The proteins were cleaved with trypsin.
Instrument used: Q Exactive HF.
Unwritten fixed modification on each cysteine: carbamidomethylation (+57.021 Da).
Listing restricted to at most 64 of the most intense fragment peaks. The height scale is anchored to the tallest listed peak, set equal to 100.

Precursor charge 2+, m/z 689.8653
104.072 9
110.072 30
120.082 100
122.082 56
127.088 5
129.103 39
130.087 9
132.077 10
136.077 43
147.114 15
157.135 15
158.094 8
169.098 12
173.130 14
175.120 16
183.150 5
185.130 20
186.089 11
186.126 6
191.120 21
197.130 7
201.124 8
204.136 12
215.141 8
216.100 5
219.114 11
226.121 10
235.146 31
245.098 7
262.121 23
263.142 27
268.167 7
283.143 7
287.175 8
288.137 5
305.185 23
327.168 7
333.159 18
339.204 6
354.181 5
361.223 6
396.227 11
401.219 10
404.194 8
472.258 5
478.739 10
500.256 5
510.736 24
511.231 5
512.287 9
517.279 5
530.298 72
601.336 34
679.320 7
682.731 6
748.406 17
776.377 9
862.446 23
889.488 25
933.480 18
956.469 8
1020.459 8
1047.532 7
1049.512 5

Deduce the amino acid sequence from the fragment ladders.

Neutral precursor mass: 1377.716 Da, from m/z 689.8653 at charge 2+.

y ions read from the C-terminal end; the starting point is water plus a proton (19.018):
y1 147.114: +128.096 = K
y2 204.136: +57.022 = G
y3 305.185: +101.049 = T
y5 530.298: +225.113 = a gap that may be P + Q (this step gives no order)
y6 601.336: +71.038 = A
y7 748.406: +147.070 = F
y8 862.446: +114.040 = N
y9 933.480: +71.034 = A
y10 1047.532: +114.052 = N
From the final y ion to the whole peptide (MH+): 331.19 = a gap (residues unknown)

b ions read from the N-terminal end; the starting point is a proton (1.007):
b2 185.130: +184.123 = a gap that may be A + L/I (this step gives no order)
b ion 517.279: +332.149 = a gap (residues unknown)

Across the two ladders, b 185.130 to the complement of y 1047.532: 147.07 = F

The steps fix (184.123 Da)FNANFA(225.113 Da)TGK, where a mass stands for residues that they leave open.

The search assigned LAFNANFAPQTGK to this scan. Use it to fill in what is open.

Gap 184.123 -> LA (184.121)
Gap 225.113 -> PQ (225.111)
Its calculated mass is 1377.704 Da, and the precursor gives 1377.716.

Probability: 99%
Peaks accounted for: 120.082 is imm. F; 129.103 is y1-H2O; 130.087 is y1-NH3; 147.114 is y1; 157.135 is a2; 185.130 is b2; 186.126 is y2-H2O; 204.136 is y2; 287.175 is y3-H2O; 305.185 is y3; 327.168 is internal-PQT; 333.159 is internal-AFN; 404.194 is internal-AFNA; 500.256 is b5-NH3; 512.287 is y5-H2O; 517.279 is b5; 530.298 is y5; 601.336 is y6; 748.406 is y7; 862.446 is y8; 933.480 is y9; 1047.532 is y10